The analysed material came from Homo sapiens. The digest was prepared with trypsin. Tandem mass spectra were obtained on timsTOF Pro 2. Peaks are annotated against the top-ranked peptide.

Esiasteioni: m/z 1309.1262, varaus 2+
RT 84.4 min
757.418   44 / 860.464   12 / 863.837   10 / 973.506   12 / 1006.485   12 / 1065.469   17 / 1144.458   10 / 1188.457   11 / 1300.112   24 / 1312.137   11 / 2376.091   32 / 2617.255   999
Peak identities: 757.418 is y7; 2376.091 is y23; 973.506 is b9; 1300.112 is precursor-H2O^2; 2617.255 is precursor
Best candidate: IQSSPM[Oxidation]TVISEGEGEAVEPVDSIAR
Assignment confidence: 0.60
Neutral mass: 2616.238 Da